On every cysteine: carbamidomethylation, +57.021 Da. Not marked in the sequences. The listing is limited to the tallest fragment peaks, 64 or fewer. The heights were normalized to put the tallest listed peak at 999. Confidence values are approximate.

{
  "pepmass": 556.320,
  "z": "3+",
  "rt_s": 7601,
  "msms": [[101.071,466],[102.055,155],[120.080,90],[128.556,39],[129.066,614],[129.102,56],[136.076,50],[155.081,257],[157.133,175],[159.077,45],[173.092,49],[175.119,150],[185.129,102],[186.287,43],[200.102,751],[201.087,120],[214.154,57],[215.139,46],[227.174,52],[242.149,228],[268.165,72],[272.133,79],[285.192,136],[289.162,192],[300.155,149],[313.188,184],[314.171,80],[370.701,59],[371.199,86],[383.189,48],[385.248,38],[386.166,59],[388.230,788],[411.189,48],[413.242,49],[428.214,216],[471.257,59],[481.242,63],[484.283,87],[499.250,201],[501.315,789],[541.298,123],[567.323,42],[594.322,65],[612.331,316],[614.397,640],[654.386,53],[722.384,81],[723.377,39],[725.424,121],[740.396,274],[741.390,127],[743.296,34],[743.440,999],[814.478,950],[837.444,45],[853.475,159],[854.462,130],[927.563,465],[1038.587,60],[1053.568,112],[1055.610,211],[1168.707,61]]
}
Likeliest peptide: GAALN(+0.98)AIQIAELLVNR [95%]
Molecular formula: C73H127N21O23; Intensity explained: 88%; Cleavages seen: 14 of 15; Order taken from the database: G1-A2
Fragment matches:
a2: 101.071
imm(E): 102.055
b2: 129.066
int AL-CO: 157.133
int AE-CO: 173.092
y1: 175.119
int AL: 185.129
b3: 200.102
int AE: 201.087
int IQ-CO: 214.154
int LL: 227.174
int IQ: 242.149
y2-NH3: 272.133
a4: 285.192
y2: 289.162
int ALN(+0.98): 300.155
b4: 313.188
int IAE: 314.171
y3-NH3: 371.199
y3: 388.230
b5-NH3: 411.189
int LN(+0.98)AI: 413.242
b5: 428.214
a6: 471.257
b6-H2O: 481.242
y4-NH3: 484.283
b6: 499.250
y4: 501.315
b7-H2O: 594.322
b7: 612.331
y5: 614.397
b8-H2O: 722.384
y6-H2O: 725.424
b8: 740.396
y6: 743.440
y7: 814.478
b9: 853.475
y8: 927.563
y9-NH3: 1038.587
b11: 1053.568
y9: 1055.610
y10: 1168.707

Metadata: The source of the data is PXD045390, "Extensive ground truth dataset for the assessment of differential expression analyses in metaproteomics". The digestion used trypsin. Fragmentation was carried out by HCD, with Orbitrap Exploris 480 as the instrument.